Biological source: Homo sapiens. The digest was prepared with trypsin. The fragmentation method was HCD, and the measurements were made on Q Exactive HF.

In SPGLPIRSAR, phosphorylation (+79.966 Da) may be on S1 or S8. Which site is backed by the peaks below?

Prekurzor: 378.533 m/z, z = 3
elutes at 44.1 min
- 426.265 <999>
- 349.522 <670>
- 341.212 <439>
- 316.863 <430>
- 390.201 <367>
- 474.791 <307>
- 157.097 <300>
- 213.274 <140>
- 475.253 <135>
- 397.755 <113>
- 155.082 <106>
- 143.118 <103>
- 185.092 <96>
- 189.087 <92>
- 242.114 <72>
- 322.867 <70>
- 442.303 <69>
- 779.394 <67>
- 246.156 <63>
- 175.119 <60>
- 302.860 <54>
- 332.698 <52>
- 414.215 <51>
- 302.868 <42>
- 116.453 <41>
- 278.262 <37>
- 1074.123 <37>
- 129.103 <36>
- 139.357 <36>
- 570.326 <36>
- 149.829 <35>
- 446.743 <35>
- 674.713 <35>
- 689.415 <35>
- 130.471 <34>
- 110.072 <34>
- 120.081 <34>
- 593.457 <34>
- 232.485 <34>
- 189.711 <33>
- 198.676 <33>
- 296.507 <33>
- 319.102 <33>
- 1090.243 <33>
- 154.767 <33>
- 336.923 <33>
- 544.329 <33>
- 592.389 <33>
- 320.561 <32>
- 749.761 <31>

The site is S8, that is, SPGLPIRS(+79.97)AR. The site that agrees with b2 at 185.092, y6^2 at 390.201 and y8^2 at 475.253 is S8 and not S1.

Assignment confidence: almost certain, 99%
Ion assignments: 155.082 -> PG internal, 157.097 -> a2, 175.119 -> y1, 185.092 -> b2, 242.114 -> b3, 246.156 -> y2, 341.212 -> y6-H3PO4^2, 349.522 -> y9^3, 390.201 -> y6^2, 397.755 -> y7-H3PO4^2, 426.265 -> y8-H3PO4^2, 446.743 -> y7^2, 474.791 -> y9-H3PO4^2, 475.253 -> y8^2, 779.394 -> y6